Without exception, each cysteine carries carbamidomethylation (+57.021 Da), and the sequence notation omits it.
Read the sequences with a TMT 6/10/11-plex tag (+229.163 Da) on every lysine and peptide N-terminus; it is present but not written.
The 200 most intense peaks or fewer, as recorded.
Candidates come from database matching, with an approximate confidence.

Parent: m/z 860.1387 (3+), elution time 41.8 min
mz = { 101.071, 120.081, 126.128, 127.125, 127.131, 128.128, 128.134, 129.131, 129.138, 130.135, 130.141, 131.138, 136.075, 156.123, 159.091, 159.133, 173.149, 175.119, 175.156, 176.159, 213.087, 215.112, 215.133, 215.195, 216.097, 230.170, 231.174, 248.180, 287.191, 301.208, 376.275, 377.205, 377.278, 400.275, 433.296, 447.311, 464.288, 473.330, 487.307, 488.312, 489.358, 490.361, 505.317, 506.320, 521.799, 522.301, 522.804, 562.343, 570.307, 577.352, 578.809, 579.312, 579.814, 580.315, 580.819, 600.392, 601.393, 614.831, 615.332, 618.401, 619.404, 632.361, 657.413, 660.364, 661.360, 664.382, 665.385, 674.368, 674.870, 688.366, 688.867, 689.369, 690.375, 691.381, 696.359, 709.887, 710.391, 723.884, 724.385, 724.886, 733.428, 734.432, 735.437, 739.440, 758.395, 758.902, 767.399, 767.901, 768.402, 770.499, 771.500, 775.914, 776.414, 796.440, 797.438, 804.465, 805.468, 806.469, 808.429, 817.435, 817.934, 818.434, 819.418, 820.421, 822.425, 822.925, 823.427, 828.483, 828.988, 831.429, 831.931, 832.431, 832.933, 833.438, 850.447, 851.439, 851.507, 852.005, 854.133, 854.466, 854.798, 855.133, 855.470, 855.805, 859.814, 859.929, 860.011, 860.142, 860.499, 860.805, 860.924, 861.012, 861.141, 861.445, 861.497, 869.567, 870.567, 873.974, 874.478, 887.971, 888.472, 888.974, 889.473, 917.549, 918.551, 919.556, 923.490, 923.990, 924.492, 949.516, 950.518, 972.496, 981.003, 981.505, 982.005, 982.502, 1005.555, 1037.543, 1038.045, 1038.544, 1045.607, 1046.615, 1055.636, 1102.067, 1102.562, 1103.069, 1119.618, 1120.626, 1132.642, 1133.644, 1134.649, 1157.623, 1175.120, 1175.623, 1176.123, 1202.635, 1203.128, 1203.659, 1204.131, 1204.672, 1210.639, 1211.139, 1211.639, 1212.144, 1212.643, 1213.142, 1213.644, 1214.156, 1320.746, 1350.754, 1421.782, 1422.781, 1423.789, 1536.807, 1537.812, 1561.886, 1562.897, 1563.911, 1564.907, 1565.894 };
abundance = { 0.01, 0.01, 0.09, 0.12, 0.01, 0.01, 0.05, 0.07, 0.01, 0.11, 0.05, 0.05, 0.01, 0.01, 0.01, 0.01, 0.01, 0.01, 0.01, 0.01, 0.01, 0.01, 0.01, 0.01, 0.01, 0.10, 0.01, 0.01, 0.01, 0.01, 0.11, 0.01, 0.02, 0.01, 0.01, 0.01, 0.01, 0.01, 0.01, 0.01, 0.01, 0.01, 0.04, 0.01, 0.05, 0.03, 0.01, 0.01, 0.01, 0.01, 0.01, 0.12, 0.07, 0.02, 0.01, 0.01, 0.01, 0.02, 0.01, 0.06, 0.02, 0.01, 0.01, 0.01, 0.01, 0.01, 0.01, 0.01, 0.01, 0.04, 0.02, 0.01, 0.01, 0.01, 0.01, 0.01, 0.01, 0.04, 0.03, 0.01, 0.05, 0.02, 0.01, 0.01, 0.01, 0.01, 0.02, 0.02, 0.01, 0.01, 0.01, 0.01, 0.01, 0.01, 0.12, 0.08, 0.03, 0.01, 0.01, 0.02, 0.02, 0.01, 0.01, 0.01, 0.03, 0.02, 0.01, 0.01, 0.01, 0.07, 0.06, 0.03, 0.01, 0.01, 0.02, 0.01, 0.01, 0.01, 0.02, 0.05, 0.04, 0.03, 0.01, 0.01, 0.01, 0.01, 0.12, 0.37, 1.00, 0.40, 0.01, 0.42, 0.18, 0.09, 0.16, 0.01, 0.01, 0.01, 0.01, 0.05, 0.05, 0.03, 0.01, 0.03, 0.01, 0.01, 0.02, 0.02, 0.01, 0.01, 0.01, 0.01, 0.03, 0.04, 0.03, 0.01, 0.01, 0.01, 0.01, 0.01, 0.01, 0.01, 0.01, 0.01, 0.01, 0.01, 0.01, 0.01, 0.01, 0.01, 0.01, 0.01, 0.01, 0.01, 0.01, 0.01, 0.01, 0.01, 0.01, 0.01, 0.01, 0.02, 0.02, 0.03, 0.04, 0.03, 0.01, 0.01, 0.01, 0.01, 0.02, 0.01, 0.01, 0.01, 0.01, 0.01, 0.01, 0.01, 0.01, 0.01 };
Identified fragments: 376.28 [y1], 505.32 [y2], 618.40 [y3], 733.43 [y4], 804.47 [y5], 917.55 [y6], 1045.61 [y7], 1132.64 [y8], 1350.75 [y10], 1421.78 [y11], 1536.81 [y12], 570.31 [b3], 464.29 [b4^2], 521.80 [b5^2], 1157.62 [b6], 579.31 [b6^2], 614.83 [b7^2], 688.37 [b8^2], 723.88 [b9^2], 767.40 [b10^2], 831.43 [b11^2], 887.97 [b12^2], 923.49 [b13^2], 981.00 [b14^2], 1037.54 [b15^2], 1102.07 [b16^2], 487.31 [y2-H2O], 600.39 [y3-H2O], 1210.64 [b7-H2O], 758.40 [b10-H2O^2], 822.43 [b11-H2O^2], 972.50 [b14-NH3^2], 854.13 [precursor-H2O^3], 854.47 [precursor-NH3^3], 216.10 [int. SQ], 101.07 [immonium Q], 120.08 [immonium F], 230.17 [whole tag], 126.13 [reporter], 127.13 [reporter], 127.13 [reporter], 128.13 [reporter], 128.13 [reporter], 129.13 [reporter], 129.14 [reporter], 130.14 [reporter], 130.14 [reporter], 131.14 [reporter], 231.17 [whole tag isotope], 377.28 [y1 isotope], 488.31 [y2-H2O isotope], 506.32 [y2 isotope], 522.30 [b5^2 isotope], 522.80 [b5^2 2nd isotope], 579.81 [b6^2 isotope], 580.32 [b6^2 2nd isotope], 580.82 [b6^2 3rd isotope], 601.39 [y3-H2O isotope], 615.33 [b7^2 isotope], 619.40 [y3 isotope], 688.87 [b8^2 isotope], 689.37 [b8^2 2nd isotope], 724.39 [b9^2 isotope], 724.89 [b9^2 2nd isotope], 734.43 [y4 isotope], 735.44 [y4 2nd isotope], 758.90 [b10-H2O^2 isotope], 767.90 [b10^2 isotope], 768.40 [b10^2 2nd isotope], 805.47 [y5 isotope], 806.47 [y5 2nd isotope], 822.93 [b11-H2O^2 isotope], 823.43 [b11-H2O^2 2nd isotope], 831.93 [b11^2 isotope], 832.43 [b11^2 2nd isotope], 832.93 [b11^2 3rd isotope], 854.80 [precursor-NH3^3 isotope], 855.13 [precursor-NH3^3 2nd isotope], 855.47 [precursor-NH3^3 3rd isotope], 888.47 [b12^2 isotope], 888.97 [b12^2 2nd isotope], 889.47 [b12^2 3rd isotope], 918.55 [y6 isotope], 919.56 [y6 2nd isotope], 923.99 [b13^2 isotope], 924.49 [b13^2 2nd isotope], 981.51 [b14^2 isotope], 982.01 [b14^2 2nd isotope], 982.50 [b14^2 3rd isotope], 1038.05 [b15^2 isotope], 1038.54 [b15^2 2nd isotope], 1046.62 [y7 isotope], 1102.56 [b16^2 isotope], 1103.07 [b16^2 2nd isotope], 1133.64 [y8 isotope], 1134.65 [y8 2nd isotope], 1422.78 [y11 isotope], 1423.79 [y11 2nd isotope], 1537.81 [y12 isotope]
Call: PNEKDDAFASQIADLEK
P(correct): 0.99
Other contenders: none
Modified residues: only the fixed ones
Chemical formula: C105[13C]12H187N24[15N]3O37
Monoisotopic mass: 2577.3895 Da
Bond coverage: 14 of 16
Observed mass: 2577.394 Da
Specificity: one end was not made by the enzyme
Residues the ladder does not order: P1-E3

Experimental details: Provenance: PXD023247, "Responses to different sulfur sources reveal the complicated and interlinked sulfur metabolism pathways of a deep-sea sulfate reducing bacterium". The sample was obtained from Oceanidesulfovibrio marinus. Conditions of this sample: run type: fraction series; strain: CS1; material: cells. Protease for the digest: trypsin. Instrument: Q Exactive Plus, HCD.